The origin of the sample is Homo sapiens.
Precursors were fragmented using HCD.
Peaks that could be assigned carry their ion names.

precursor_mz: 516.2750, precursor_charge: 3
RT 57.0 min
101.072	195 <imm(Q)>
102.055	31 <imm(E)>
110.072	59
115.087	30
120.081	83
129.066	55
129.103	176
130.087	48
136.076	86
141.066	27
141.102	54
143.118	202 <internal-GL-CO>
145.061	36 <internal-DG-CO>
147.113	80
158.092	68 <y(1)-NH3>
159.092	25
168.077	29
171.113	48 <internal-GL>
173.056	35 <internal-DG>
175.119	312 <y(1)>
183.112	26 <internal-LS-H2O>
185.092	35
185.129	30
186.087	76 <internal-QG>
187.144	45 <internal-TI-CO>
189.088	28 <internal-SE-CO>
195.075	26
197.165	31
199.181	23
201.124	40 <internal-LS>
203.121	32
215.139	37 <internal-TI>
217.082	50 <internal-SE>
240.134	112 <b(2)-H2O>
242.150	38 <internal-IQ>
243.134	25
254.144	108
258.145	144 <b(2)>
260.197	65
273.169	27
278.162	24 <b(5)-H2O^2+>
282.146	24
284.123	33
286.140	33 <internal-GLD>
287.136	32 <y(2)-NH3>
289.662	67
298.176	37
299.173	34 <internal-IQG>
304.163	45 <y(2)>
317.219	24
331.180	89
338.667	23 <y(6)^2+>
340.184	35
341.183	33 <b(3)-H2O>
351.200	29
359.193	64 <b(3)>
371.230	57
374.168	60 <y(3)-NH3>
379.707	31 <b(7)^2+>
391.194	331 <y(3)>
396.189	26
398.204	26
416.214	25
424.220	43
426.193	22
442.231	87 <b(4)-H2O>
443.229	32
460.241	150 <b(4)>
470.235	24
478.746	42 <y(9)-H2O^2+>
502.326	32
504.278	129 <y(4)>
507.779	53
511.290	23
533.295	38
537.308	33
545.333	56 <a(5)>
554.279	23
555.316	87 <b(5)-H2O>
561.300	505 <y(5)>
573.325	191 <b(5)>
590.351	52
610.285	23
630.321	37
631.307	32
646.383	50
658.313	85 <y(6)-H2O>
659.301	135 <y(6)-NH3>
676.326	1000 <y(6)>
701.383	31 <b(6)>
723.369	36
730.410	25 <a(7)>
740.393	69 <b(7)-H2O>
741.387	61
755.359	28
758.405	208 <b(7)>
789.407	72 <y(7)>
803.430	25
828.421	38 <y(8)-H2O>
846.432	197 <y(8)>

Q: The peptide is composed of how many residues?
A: It contains 14 residues.

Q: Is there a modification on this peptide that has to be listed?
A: Modifications to report: none.

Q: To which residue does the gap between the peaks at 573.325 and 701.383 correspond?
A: Gap 128.058: glutamine (Q), residue mass 128.059.

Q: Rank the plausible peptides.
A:
  KETTIQGLDGLSER (confidence 0.99)

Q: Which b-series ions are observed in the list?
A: b2, b3, b4, b5, b6 and b7.

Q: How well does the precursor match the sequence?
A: Against the calculated m/z of 516.2739, the error is +2.1 ppm.

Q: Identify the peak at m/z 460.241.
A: Assignment for m/z 460.241: b(4), i.e. the first 4 residues (KETT), charge 1+.

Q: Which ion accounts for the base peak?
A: The peak at m/z 676.326 comes from y(6), that is, the last 6 residues (DGLSER), charge 1+.